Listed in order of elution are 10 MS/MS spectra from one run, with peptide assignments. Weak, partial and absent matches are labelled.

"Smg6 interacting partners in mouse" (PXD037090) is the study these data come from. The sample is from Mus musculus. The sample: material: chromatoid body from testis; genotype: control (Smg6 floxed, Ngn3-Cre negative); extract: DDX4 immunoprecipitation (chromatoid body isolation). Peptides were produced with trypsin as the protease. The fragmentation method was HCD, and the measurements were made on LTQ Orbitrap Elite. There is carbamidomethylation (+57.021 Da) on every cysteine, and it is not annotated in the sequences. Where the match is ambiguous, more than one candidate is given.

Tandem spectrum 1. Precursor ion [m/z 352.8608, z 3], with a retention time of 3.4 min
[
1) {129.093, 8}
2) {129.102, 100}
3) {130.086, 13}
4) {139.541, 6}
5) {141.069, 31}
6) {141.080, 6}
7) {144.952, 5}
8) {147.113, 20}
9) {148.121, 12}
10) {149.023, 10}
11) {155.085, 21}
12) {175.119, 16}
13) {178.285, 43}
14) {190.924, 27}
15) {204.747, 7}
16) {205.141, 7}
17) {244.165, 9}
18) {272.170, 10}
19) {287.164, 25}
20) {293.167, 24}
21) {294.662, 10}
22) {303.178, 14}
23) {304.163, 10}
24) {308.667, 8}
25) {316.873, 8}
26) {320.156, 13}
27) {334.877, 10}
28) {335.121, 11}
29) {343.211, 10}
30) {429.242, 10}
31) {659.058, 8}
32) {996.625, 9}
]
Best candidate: unassigned

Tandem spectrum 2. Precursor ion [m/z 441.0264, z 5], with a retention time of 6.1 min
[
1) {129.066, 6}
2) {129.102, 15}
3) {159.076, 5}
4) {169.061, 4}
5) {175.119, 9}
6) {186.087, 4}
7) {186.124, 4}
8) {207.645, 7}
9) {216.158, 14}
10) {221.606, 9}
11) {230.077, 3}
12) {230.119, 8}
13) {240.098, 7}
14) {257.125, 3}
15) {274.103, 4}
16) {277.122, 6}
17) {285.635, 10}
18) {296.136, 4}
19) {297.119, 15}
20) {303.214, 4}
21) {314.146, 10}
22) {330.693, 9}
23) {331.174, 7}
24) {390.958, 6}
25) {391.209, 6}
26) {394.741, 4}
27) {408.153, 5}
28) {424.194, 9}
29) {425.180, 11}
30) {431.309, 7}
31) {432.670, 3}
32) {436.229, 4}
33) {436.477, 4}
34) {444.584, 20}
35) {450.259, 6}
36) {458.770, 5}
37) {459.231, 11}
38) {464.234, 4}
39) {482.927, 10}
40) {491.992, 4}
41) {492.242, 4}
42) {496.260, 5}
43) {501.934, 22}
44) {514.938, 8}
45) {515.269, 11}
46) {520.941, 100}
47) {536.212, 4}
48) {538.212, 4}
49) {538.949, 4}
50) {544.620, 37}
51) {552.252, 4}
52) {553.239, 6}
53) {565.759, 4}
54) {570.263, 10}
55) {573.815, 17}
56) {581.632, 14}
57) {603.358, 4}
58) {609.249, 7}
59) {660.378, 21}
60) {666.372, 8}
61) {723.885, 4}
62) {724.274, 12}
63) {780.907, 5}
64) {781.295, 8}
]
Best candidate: no peptide assigned
Seems to contain ions of: TGDACCAK/2 at m/z 441.68, with b2 159.08, b3 274.10, y4 538.21, y5 609.25, y6 724.27, y7 781.30

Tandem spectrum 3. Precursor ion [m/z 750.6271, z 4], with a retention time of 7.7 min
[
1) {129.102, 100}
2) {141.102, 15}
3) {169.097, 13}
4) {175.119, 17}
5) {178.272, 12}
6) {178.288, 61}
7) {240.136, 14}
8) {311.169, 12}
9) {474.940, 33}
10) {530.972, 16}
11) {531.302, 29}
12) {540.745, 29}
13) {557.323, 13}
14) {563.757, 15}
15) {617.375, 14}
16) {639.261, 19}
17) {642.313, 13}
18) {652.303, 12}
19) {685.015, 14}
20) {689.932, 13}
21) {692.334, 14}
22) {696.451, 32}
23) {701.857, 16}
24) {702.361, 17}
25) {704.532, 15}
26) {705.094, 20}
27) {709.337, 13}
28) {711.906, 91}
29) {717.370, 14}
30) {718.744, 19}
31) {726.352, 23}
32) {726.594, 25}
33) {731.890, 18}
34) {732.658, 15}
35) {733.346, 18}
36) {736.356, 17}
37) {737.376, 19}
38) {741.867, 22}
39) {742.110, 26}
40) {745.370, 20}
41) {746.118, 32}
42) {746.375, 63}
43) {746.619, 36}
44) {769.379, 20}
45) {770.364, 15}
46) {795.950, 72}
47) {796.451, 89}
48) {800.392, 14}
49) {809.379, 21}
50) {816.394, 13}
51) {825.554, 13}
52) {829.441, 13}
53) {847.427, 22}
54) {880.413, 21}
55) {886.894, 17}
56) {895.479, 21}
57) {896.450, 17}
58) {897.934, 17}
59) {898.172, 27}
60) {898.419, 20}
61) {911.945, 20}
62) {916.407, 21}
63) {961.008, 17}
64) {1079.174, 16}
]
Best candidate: unassigned

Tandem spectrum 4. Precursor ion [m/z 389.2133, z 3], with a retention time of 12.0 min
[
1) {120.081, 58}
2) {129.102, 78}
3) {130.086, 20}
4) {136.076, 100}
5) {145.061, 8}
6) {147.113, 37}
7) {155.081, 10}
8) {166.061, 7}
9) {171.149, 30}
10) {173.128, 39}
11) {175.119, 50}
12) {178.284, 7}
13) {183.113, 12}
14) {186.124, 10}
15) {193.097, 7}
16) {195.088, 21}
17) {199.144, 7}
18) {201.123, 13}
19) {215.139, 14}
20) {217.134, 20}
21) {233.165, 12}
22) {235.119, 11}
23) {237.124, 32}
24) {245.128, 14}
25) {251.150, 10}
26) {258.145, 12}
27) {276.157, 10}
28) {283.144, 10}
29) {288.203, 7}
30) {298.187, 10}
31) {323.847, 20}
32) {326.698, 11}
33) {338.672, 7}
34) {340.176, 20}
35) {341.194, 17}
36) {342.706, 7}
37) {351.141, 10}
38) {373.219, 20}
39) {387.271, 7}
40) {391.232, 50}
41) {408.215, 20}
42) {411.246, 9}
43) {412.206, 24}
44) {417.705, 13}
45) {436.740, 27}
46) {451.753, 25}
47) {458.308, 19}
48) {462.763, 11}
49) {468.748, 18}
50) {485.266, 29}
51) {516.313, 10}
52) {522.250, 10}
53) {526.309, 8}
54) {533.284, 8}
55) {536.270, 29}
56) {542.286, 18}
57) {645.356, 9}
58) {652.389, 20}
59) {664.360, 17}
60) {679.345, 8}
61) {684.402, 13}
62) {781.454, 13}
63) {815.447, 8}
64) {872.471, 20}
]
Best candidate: GSPFIKPYEK - 0.90
Fragment ions:
[
1) {120.081, 58} [imm(F)]
2) {129.102, 78} [y1-H2O]
3) {130.086, 20} [y1-NH3]
4) {136.076, 100} [imm(Y)]
5) {145.061, 8} [b2]
6) {147.113, 37} [y1]
7) {155.081, 10} [n/a]
8) {166.061, 7} [n/a]
9) {171.149, 30} [n/a]
10) {173.128, 39} [n/a]
11) {175.119, 50} [n/a]
12) {178.284, 7} [n/a]
13) {183.113, 12} [n/a]
14) {186.124, 10} [n/a]
15) {193.097, 7} [n/a]
16) {195.088, 21} [n/a]
17) {199.144, 7} [n/a]
18) {201.123, 13} [n/a]
19) {215.139, 14} [n/a]
20) {217.134, 20} [n/a]
21) {233.165, 12} [n/a]
22) {235.119, 11} [n/a]
23) {237.124, 32} [n/a]
24) {245.128, 14} [n/a]
25) {251.150, 10} [n/a]
26) {258.145, 12} [y2-H2O]
27) {276.157, 10} [y2]
28) {283.144, 10} [n/a]
29) {288.203, 7} [n/a]
30) {298.187, 10} [n/a]
31) {323.847, 20} [n/a]
32) {326.698, 11} [n/a]
33) {338.672, 7} [n/a]
34) {340.176, 20} [n/a]
35) {341.194, 17} [y8^3]
36) {342.706, 7} [n/a]
37) {351.141, 10} [n/a]
38) {373.219, 20} [n/a]
39) {387.271, 7} [n/a]
40) {391.232, 50} [n/a]
41) {408.215, 20} [n/a]
42) {411.246, 9} [n/a]
43) {412.206, 24} [n/a]
44) {417.705, 13} [n/a]
45) {436.740, 27} [b8-H2O^2]
46) {451.753, 25} [n/a]
47) {458.308, 19} [n/a]
48) {462.763, 11} [y7^2]
49) {468.748, 18} [n/a]
50) {485.266, 29} [n/a]
51) {516.313, 10} [n/a]
52) {522.250, 10} [n/a]
53) {526.309, 8} [n/a]
54) {533.284, 8} [n/a]
55) {536.270, 29} [y4]
56) {542.286, 18} [n/a]
57) {645.356, 9} [n/a]
58) {652.389, 20} [n/a]
59) {664.360, 17} [y5]
60) {679.345, 8} [n/a]
61) {684.402, 13} [n/a]
62) {781.454, 13} [n/a]
63) {815.447, 8} [n/a]
64) {872.471, 20} [b8-H2O]
]

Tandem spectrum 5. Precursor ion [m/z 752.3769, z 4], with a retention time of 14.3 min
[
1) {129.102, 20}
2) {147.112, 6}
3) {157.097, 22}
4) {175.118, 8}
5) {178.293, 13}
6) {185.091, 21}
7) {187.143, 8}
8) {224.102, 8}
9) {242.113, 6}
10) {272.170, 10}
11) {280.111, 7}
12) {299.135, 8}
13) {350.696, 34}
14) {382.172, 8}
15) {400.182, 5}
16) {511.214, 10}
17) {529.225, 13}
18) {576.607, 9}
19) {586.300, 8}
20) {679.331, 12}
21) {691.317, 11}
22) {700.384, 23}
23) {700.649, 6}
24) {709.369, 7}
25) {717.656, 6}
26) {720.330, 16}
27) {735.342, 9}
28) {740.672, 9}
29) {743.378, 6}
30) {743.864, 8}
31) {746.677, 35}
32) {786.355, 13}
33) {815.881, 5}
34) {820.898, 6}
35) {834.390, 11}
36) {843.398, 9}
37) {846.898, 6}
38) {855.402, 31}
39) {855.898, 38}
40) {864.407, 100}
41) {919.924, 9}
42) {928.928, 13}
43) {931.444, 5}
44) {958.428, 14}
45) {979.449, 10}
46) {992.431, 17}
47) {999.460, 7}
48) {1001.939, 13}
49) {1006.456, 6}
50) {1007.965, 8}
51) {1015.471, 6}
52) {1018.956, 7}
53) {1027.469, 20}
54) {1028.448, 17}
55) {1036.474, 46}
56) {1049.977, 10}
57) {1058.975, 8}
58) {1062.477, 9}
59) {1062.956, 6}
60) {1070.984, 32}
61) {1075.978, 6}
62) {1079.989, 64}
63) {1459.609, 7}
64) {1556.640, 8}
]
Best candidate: unidentified

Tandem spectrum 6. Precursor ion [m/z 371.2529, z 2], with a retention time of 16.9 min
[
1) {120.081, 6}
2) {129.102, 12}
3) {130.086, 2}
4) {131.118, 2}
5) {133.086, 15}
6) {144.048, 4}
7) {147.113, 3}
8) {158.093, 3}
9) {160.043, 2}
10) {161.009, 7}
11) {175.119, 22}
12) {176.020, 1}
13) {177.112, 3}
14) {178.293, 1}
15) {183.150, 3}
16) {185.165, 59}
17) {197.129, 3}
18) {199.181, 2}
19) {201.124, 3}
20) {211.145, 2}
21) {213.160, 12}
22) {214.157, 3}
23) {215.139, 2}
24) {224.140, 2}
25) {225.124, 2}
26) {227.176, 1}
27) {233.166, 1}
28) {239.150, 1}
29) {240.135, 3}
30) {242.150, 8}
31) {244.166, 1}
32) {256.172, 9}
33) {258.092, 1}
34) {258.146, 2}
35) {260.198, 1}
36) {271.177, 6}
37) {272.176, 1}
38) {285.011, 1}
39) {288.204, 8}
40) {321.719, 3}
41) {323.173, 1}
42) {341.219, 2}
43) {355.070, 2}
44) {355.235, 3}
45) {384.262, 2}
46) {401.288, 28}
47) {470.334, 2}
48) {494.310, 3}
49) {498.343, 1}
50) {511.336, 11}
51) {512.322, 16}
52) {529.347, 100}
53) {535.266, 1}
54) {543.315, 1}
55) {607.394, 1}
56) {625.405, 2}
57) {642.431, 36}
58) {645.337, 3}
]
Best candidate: VLAGLIR - 0.70
Fragment ions:
[
1) {120.081, 6} [n/a]
2) {129.102, 12} [n/a]
3) {130.086, 2} [n/a]
4) {131.118, 2} [n/a]
5) {133.086, 15} [n/a]
6) {144.048, 4} [n/a]
7) {147.113, 3} [n/a]
8) {158.093, 3} [y1-NH3]
9) {160.043, 2} [n/a]
10) {161.009, 7} [n/a]
11) {175.119, 22} [y1]
12) {176.020, 1} [n/a]
13) {177.112, 3} [n/a]
14) {178.293, 1} [n/a]
15) {183.150, 3} [n/a]
16) {185.165, 59} [a2]
17) {197.129, 3} [n/a]
18) {199.181, 2} [int(LI-CO)]
19) {201.124, 3} [n/a]
20) {211.145, 2} [n/a]
21) {213.160, 12} [b2]
22) {214.157, 3} [n/a]
23) {215.139, 2} [n/a]
24) {224.140, 2} [n/a]
25) {225.124, 2} [n/a]
26) {227.176, 1} [int(LI)]
27) {233.166, 1} [n/a]
28) {239.150, 1} [n/a]
29) {240.135, 3} [n/a]
30) {242.150, 8} [int(LAG)]
31) {244.166, 1} [n/a]
32) {256.172, 9} [n/a]
33) {258.092, 1} [n/a]
34) {258.146, 2} [n/a]
35) {260.198, 1} [n/a]
36) {271.177, 6} [y2-NH3]
37) {272.176, 1} [n/a]
38) {285.011, 1} [n/a]
39) {288.204, 8} [y2]
40) {321.719, 3} [y6^2]
41) {323.173, 1} [n/a]
42) {341.219, 2} [b4]
43) {355.070, 2} [n/a]
44) {355.235, 3} [int(LAGL)]
45) {384.262, 2} [y3-NH3]
46) {401.288, 28} [y3]
47) {470.334, 2} [n/a]
48) {494.310, 3} [n/a]
49) {498.343, 1} [n/a]
50) {511.336, 11} [n/a]
51) {512.322, 16} [y5-NH3]
52) {529.347, 100} [y5]
53) {535.266, 1} [n/a]
54) {543.315, 1} [n/a]
55) {607.394, 1} [n/a]
56) {625.405, 2} [y6-NH3]
57) {642.431, 36} [y6]
58) {645.337, 3} [n/a]
]

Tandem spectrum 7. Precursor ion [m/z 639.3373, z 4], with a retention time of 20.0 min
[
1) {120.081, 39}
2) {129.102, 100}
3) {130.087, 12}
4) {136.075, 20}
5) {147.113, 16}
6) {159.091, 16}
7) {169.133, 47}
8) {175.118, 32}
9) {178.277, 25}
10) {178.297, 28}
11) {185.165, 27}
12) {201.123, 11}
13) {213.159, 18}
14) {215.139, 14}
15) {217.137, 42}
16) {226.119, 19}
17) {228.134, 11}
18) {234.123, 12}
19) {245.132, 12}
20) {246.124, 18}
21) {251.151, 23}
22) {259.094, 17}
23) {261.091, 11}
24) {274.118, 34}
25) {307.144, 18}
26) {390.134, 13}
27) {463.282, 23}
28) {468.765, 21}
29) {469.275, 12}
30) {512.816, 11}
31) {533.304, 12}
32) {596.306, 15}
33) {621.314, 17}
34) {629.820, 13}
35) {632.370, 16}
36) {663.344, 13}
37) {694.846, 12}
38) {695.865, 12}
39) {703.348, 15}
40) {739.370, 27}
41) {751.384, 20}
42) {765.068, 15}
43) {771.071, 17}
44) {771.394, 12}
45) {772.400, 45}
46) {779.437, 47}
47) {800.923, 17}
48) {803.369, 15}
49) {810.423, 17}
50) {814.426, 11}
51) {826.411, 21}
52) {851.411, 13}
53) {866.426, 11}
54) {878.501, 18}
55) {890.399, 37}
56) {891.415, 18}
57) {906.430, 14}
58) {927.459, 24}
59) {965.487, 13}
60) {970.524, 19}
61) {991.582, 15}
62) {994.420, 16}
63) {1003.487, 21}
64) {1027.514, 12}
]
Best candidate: no peptide assigned

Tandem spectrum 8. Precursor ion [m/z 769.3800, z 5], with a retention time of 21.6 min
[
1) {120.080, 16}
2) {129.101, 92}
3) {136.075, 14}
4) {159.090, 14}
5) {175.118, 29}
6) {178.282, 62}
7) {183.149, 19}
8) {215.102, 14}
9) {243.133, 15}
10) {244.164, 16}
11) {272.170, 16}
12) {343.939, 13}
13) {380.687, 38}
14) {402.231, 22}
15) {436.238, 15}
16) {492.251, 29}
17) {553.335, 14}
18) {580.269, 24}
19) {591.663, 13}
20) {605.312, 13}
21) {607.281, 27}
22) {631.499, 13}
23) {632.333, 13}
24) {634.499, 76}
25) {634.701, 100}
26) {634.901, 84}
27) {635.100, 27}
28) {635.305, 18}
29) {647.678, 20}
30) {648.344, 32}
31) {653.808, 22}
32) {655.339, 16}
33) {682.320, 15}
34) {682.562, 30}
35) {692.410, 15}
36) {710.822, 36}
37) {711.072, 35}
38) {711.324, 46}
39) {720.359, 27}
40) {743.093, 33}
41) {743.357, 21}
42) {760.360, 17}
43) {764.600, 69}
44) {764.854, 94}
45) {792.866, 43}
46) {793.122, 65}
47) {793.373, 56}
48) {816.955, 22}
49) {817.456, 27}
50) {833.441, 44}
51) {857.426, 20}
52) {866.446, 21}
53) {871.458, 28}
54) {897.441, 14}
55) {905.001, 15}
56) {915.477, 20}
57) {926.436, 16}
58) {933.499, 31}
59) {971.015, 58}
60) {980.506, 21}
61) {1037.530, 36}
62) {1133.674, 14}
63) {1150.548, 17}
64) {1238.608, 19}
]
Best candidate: unknown

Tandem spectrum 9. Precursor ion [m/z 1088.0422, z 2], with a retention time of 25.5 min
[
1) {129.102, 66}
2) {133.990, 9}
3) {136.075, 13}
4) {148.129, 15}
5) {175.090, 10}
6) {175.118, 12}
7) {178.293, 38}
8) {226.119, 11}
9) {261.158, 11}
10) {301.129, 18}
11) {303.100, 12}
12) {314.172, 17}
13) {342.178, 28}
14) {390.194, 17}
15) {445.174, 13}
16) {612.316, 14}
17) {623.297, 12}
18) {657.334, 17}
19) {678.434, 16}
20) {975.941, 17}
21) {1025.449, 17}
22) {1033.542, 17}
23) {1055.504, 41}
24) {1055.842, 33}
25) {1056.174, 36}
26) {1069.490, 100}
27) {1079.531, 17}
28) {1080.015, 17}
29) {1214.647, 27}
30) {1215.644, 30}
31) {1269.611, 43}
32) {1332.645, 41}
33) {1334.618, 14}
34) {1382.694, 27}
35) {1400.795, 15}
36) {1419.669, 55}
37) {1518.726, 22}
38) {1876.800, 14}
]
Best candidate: AMLNNLVSPSSGQMELLENK - 0.90
Fragment ions:
[
1) {129.102, 66} [y1-H2O]
2) {133.990, 9} [n/a]
3) {136.075, 13} [n/a]
4) {148.129, 15} [n/a]
5) {175.090, 10} [a2]
6) {175.118, 12} [n/a]
7) {178.293, 38} [n/a]
8) {226.119, 11} [n/a]
9) {261.158, 11} [y2]
10) {301.129, 18} [n/a]
11) {303.100, 12} [n/a]
12) {314.172, 17} [n/a]
13) {342.178, 28} [int(LNN)]
14) {390.194, 17} [y3]
15) {445.174, 13} [n/a]
16) {612.316, 14} [n/a]
17) {623.297, 12} [n/a]
18) {657.334, 17} [b6]
19) {678.434, 16} [n/a]
20) {975.941, 17} [n/a]
21) {1025.449, 17} [n/a]
22) {1033.542, 17} [n/a]
23) {1055.504, 41} [n/a]
24) {1055.842, 33} [n/a]
25) {1056.174, 36} [n/a]
26) {1069.490, 100} [n/a]
27) {1079.531, 17} [parent-NH3^2]
28) {1080.015, 17} [n/a]
29) {1214.647, 27} [n/a]
30) {1215.644, 30} [n/a]
31) {1269.611, 43} [n/a]
32) {1332.645, 41} [y12]
33) {1334.618, 14} [n/a]
34) {1382.694, 27} [n/a]
35) {1400.795, 15} [n/a]
36) {1419.669, 55} [y13]
37) {1518.726, 22} [y14]
38) {1876.800, 14} [n/a]
]

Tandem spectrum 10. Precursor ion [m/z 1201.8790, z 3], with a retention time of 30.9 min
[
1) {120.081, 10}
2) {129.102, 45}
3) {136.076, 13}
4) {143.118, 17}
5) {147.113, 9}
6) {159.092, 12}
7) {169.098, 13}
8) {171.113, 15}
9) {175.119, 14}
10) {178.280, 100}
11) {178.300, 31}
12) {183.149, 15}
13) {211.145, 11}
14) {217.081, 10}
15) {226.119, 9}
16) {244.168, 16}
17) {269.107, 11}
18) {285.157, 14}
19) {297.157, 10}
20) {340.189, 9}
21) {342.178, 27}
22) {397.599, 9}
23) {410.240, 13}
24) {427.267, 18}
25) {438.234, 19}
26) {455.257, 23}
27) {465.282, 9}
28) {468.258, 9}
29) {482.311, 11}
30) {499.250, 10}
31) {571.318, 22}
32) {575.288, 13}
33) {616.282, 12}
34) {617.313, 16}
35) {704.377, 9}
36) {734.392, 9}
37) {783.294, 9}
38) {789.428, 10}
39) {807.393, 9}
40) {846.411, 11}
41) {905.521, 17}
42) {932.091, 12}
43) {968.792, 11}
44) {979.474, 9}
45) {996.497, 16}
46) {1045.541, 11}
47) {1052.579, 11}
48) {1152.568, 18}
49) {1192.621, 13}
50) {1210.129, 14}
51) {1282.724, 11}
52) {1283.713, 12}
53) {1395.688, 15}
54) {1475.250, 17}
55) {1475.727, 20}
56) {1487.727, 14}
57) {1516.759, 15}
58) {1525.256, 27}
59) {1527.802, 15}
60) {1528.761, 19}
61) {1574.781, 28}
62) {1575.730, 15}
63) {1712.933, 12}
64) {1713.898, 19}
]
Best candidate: no peptide assigned